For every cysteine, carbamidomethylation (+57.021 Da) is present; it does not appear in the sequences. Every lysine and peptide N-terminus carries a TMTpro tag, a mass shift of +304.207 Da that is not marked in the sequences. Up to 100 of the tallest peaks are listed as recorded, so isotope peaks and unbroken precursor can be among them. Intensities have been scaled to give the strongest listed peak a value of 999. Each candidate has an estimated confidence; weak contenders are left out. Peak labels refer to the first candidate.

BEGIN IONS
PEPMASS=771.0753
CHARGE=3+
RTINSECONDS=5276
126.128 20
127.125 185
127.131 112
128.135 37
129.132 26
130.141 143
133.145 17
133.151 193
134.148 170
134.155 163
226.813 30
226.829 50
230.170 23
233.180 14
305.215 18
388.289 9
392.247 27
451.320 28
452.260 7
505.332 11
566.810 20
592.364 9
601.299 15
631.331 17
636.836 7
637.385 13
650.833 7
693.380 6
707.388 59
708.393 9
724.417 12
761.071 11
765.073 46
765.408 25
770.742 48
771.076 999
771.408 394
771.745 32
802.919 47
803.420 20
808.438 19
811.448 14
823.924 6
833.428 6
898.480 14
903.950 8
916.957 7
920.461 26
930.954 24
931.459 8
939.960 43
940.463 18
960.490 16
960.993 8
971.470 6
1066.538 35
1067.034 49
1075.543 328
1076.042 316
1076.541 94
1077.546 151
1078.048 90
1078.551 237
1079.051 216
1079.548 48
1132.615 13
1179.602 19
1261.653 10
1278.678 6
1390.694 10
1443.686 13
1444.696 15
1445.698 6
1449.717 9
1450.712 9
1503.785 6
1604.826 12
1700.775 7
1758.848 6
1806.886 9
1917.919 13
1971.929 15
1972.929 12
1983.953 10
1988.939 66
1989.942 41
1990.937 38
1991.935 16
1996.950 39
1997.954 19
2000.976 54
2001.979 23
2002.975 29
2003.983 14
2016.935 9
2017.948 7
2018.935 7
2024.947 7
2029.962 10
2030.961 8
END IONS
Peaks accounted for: y1 +K = 451.320, y3 +GE = 637.385, y4 +S = 724.417, y5 +S = 811.448, y6 +S = 898.480, y9 +E[Cation:Na]VL = 1261.653, y9²⁺ = 631.331, y10 +E = 1390.694, y11 +L = 1503.785, y12 +T = 1604.826, y12²⁺ = 802.919, y14 +SD = 1806.886, y14²⁺ = 903.950, y15²⁺ +L = 960.490, b1 +S = 392.247, b2 +L = 505.332, b3 +S = 592.364, b4 +D = 707.388, b5 +T = 808.438, p-H2O³⁺ = 765.073, p³⁺ = 771.076, cleaved tag = 305.215, reporter = 126.128, reporter = 127.125, reporter = 127.131, reporter = 128.135, reporter = 129.132, reporter = 130.141, reporter = 133.145, reporter = 133.151, reporter = 134.148, reporter = 134.155, b4 13C = 708.393, p-H2O³⁺ 13C = 765.408, p³⁺ 13C = 771.408, p³⁺ 13C2 = 771.745, y12²⁺ 13C = 803.420, y15²⁺ 13C = 960.993
Best candidate: SLSDTLEEVLSSSGEK with a sodium ion in place of a proton (+21.982 Da); the site is not settled, 90%

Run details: Cleavage enzyme: trypsin. Instrument of acquisition: Orbitrap Fusion Lumos.